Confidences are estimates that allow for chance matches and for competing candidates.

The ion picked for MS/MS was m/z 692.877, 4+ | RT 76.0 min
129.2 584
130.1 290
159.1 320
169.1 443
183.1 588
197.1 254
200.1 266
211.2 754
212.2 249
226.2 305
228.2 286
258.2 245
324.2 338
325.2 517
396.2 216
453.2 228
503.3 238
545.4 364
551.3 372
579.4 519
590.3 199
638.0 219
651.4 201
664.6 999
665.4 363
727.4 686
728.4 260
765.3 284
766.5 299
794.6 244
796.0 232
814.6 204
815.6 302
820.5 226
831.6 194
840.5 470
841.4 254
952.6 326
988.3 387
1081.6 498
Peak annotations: {"727.4": "y_6", "840.5": "y_7 +L", "952.6": "y_17^2", "988.3": "y_18^2 +A", "1081.6": "y_19^2 +W", "820.5": "y_22^3 +QAV", "211.2": "b_2 +IP", "129.2": "y_1-18", "258.2": "y_2-17", "183.1": "a_2", "766.5": "a_7", "590.3": "b_6-18 or y_10^2", "794.6": "b_7 or b_22^3", "159.1": "W immonium", "728.4": "y_6+i", "841.4": "y_7+i"}
Peptide candidates:
1. IPVQAVWAGWGHASENPKLPELLQK - 90%
Modifications: none | Molecular formula: C129H198N34O34 | Intensity explained: 45% | Bond coverage: 7 of 24 | Protein's organism: Xenopus laevis | Measured neutral mass: 2767.479 Da | Order not fixed by the main ion series: I1-P2, Q4-V6, G9-K18, P20-K25

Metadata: The biological material was derived from Xenopus laevis. Cleaved with trypsin. Instrument: Orbitrap Fusion (fragmentation by HCD). The fragment scans are low resolution (about ±0.5 m/z).